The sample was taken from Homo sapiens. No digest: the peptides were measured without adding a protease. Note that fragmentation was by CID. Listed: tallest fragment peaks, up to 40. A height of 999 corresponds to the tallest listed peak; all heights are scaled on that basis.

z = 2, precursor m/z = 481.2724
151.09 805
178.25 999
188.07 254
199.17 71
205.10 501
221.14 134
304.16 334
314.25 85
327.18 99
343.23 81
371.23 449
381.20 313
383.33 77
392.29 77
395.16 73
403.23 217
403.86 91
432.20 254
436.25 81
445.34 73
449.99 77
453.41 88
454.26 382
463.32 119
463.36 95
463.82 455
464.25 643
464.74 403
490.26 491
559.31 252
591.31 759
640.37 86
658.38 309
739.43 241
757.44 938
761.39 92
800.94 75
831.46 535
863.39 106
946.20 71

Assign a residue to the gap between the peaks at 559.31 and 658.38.
Gap 99.07: valine (V), residue mass 99.07.

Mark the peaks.
205.10 y1, 304.16 y2, 343.23 a4, 371.23 b4, 403.23 y3, 454.26 b5-H2O, 490.26 y4, 559.31 b6, 591.31 y5, 640.37 b7-H2O, 658.38 b7, 739.43 b8-H2O, 757.44 b8

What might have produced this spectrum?
ASLVTSVVW
Probability: 0.99
Alternatives: nothing close

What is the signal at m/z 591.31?
That peak, m/z 591.31, is y5: the last 5 residues (TSVVW), charge 1+.

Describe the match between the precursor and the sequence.
Error +2.3 ppm vs. calculated m/z 481.2713.